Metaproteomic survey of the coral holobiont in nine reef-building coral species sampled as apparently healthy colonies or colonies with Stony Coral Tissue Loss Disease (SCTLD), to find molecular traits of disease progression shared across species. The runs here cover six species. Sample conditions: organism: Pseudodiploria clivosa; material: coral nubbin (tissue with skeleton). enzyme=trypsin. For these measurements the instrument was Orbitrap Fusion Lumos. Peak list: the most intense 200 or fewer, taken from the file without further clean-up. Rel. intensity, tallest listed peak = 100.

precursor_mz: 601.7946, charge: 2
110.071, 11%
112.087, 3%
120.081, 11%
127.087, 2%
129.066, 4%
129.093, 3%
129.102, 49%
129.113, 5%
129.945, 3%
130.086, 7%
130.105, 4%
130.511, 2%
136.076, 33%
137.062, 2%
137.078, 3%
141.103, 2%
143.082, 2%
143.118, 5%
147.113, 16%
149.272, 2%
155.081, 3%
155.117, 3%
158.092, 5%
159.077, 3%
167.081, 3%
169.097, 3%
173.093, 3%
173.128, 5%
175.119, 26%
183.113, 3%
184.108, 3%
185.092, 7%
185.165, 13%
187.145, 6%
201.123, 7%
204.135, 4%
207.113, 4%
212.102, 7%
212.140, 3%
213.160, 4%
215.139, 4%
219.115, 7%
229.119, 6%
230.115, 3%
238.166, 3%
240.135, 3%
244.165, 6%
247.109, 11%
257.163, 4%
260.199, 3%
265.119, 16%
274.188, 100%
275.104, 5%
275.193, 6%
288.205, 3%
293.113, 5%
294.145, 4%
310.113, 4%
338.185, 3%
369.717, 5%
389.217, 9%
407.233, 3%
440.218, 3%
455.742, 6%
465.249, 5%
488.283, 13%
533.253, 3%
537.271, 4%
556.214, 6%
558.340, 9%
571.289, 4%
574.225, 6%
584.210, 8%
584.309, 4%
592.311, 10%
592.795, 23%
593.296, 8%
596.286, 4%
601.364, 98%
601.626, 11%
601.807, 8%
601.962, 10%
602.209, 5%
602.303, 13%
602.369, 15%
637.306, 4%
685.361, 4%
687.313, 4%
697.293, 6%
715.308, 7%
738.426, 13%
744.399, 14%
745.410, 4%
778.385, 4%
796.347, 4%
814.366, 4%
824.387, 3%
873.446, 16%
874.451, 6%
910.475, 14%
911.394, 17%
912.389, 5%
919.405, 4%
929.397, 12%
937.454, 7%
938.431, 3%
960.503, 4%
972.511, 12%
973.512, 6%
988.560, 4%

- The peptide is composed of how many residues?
  The peptide has 10 residues.

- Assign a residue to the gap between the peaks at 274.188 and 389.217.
  Here the gap is 115.029, a match for asparagine (N) with deamidation with its residue mass of 115.027.

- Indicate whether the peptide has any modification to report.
  Yes: deamidation on N8.

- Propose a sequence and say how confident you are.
  EYGDHLVN(deam)VR (prob. 99%)

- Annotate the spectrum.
    175.119 y(1)
  274.188 y(2)
  389.217 y(3)
  488.283 y(4)
  738.426 y(6)
  369.717 y(6)^2+
  910.475 y(8)
  455.742 y(8)^2+
  537.271 y(9)^2+
  293.113 b(2)
  715.308 b(6)
  814.366 b(7)
  929.397 b(8)
  158.092 y(1)-17
  257.163 y(2)-17
  275.104 b(2)-18
  584.210 b(5)-18
  697.293 b(6)-18
  911.394 b(8)-18
  265.119 a(2)
  687.313 a(6)
  592.795 prec-18^2+
  185.165 LV-28 internal
  213.160 LV internal
  310.113 GDH internal
  465.249 DHLV internal
  110.071 imm. H
  112.087 imm. R-17
  129.113 imm. R
  136.076 imm. Y
  137.078 imm. Y isotope
  275.193 y(2) isotope
  593.296 prec-18^2+ isotope
  912.389 b(8)-18 isotope

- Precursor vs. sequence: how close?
  Calculated m/z: 601.7937; error: +1.6 ppm.

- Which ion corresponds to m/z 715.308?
  The ion at m/z 715.308 is b(6), corresponding to the first 6 residues (EYGDHL), charge 1+.

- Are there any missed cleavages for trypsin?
  None.

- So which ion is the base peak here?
  mz=274.188; ion=y(2); description=the last 2 residues (VR), charge 1+